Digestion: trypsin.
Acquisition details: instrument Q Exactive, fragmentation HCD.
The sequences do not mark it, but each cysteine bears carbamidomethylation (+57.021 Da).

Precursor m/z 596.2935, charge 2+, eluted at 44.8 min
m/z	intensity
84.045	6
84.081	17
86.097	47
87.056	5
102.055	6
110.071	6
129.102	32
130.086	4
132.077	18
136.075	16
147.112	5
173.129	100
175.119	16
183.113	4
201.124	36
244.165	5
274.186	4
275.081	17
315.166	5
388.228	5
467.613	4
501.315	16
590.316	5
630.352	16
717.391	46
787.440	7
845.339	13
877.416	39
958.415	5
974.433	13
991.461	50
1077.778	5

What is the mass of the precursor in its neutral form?
Mass (neutral) 1190.572 Da, computed as (m/z − 1.00728) × 2.

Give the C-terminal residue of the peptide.
It is arginine (R).

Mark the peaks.
84.05 E-18 immonium | 86.10 L/I immonium | 87.06 N immonium | 102.06 E immonium | 173.13 a2 | 175.12 y1 | 183.11 b2-18 | 201.12 b2 | 274.19 y2 | 275.08 int. NC | 315.17 b3 | 388.23 y3 | 501.32 y4 | 630.35 y5 | 717.39 y6 | 877.42 y7 | 974.43 y8-17 | 991.46 y8

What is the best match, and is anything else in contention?
SINCSELNVR (confidence 99%)